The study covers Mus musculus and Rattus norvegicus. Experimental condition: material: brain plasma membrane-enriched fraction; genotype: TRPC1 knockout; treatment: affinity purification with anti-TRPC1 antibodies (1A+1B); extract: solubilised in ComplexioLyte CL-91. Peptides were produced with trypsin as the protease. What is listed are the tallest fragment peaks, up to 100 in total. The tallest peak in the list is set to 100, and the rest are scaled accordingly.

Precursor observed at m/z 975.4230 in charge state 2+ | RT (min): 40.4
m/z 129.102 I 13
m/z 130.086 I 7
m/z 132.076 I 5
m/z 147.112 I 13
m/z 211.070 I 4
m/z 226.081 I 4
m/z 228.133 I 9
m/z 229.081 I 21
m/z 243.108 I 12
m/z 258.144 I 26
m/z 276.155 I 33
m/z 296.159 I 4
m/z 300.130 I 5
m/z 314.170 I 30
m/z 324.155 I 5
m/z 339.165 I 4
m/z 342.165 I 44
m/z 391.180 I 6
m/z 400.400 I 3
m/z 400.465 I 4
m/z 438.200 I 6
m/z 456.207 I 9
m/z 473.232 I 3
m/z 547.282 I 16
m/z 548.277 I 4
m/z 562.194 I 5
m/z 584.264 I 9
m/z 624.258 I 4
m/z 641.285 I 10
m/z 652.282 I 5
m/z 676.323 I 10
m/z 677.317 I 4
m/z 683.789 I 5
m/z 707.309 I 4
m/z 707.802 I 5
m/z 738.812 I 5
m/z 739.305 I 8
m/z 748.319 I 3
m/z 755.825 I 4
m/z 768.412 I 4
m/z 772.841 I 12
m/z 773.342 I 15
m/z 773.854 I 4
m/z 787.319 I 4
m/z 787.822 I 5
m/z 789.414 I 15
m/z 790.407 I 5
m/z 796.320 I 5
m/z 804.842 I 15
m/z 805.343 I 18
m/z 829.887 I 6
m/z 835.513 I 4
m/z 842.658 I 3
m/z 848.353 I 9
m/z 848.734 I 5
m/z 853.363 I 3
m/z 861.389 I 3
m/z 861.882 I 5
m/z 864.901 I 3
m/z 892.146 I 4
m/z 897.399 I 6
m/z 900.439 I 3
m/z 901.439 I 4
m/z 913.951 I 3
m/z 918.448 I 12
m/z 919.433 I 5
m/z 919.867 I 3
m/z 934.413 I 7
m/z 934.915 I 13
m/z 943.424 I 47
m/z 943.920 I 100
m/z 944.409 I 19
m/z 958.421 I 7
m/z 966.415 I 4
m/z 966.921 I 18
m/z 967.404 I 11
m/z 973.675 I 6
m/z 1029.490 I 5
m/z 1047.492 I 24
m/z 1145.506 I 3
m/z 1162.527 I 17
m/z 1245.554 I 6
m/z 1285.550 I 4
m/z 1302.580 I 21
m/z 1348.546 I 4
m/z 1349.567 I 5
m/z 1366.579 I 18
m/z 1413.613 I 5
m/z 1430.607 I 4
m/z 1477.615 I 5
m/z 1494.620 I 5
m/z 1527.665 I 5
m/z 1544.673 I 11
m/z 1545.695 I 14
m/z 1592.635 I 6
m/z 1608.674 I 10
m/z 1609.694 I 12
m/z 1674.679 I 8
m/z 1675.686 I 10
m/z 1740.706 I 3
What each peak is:
147.112	y1
276.155	y2
391.180	y3
547.282	y4
676.323	y5
789.414	y6
918.448	y7
1047.492	y8
1162.527	y9
1366.579	y11
683.789	y11^2+
1494.620	y12
1608.674	y13
804.842	y13^2+
861.389	y14^2+
229.081	b2
342.165	b3
456.207	b4
584.264	b5
641.285	b6
1674.679	b14
129.102	y1-H2O
130.086	y1-NH3
258.144	y2-H2O
900.439	y7-H2O
1029.490	y8-H2O
1245.554	y10-CH4SO
1302.580	y11-CH4SO
1477.615	y12-NH3
738.812	y12-H2O^2+
739.305	y12-NH3^2+
1544.673	y13-CH4SO
772.841	y13-CH4SO^2+
211.070	b2-H2O
324.155	b3-H2O
438.200	b4-H2O
624.258	b6-NH3
314.170	a3
943.424	precursor-CH4SO^2+
966.415	precursor-H2O^2+
228.133	int. IN
243.108	int. NQ
300.130	int. NQG
548.277	y4 13C
677.317	y5 13C
773.342	y13-CH4SO^2+ 13C
773.854	y13-CH4SO^2+ 13C2
790.407	y6 13C
805.343	y13^2+ 13C
861.882	y14^2+ 13C
943.920	precursor-CH4SO^2+ 13C
944.409	precursor-CH4SO^2+ 13C2
1545.695	y13-CH4SO 13C
1609.694	y13 13C
1675.686	b14 13C
Best candidate: (+27.99)-EAINQGM(+15.99)DEELERDEK - 90%
Monoisotopic mass: 1948.8320 Da
Precursor mass error: -0.3 ppm
Share of listed intensity explained: 77%
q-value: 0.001
Measured neutral mass: 1948.831 Da
Residues the ladder does not order: E1-A2